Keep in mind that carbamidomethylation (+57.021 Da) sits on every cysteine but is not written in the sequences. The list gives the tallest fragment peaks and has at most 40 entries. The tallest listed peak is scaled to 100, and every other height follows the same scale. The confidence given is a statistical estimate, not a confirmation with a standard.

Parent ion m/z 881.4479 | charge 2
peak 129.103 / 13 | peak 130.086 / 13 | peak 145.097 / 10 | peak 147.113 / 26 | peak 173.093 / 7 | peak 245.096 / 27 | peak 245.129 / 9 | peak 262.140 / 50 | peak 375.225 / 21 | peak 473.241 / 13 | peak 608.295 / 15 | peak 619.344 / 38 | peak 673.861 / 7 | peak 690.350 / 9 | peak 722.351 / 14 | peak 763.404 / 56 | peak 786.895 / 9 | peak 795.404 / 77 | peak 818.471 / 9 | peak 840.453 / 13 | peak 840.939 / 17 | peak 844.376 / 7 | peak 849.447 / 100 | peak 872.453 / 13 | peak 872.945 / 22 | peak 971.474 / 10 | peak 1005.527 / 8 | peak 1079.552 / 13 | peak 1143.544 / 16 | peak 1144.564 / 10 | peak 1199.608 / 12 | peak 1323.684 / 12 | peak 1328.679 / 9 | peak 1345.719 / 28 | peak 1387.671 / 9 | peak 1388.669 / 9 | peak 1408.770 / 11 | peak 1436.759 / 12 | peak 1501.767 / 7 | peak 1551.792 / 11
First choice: ATPM[Oxidation]PSRPSTTPFIDK (confidence 0.90)
Mods: oxidation on M4
Chemical formula: C77H124N20O25S
Precursor error: +2.6 ppm
Protein: Microtubule-associated protein 4 (MAP4, P27816)
Peaks accounted for:
147.113 y1
262.140 y2
375.225 y3
619.344 y5
1005.527 y9
1345.719 y12
795.404 y14(2+)
173.093 b2
1143.544 b11
1387.671 b13
129.103 y1-H2O
130.086 y1-NH3
1328.679 y12-NH3
763.404 y14-CH4SO(2+)
786.895 y14-NH3(2+)
1079.552 b11-CH4SO
1436.759 b14-CH4SO
1551.792 b15-CH4SO
145.097 a2
849.447 precursor-CH4SO(2+)
245.096 PM[Oxidation] internal
245.129 PF internal
473.241 PFID internal
1388.669 b13 iso1

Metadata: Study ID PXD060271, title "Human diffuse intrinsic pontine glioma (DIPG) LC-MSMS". Material from Homo sapiens was analysed. Conditions of this sample: material: cells; extract: anti-Flag immunoprecipitation. Digestion: trypsin. Run on Q Exactive HF, fragmented with HCD.